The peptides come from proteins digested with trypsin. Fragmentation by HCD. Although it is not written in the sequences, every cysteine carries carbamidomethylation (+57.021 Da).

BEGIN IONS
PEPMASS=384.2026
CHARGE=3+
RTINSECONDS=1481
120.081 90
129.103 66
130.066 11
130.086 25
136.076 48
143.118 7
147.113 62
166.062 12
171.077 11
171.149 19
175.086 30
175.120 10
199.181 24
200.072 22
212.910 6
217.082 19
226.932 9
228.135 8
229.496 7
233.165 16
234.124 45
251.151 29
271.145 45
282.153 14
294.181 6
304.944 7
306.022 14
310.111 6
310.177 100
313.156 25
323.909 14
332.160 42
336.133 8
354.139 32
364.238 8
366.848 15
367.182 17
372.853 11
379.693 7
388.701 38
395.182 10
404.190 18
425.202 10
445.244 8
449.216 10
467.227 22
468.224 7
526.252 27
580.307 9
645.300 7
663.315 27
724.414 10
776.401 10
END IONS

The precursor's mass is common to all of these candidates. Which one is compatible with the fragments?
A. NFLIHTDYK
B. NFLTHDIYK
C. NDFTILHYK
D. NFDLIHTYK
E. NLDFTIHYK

Answer: A

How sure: confident, 99%
Assigned peaks: 310.18 y2 | 120.08 F immonium | 129.10 y1-18 | 147.11 y1 | 136.08 Y immonium | 234.12 a2 | 332.16 y5^2+ | 388.70 y6^2+ | 354.14 internal HTD | 251.15 internal IH | 663.32 y5 | 526.25 y4 | 130.09 y1-17 | 467.23 internal IHTD | 217.08 internal TD | 425.20 y3 | 776.40 y6 | 445.24 y7^2+ | 336.13 internal HTD-18 | 364.24 internal LIH | 379.69 y6-18^2+ | 645.30 y5-18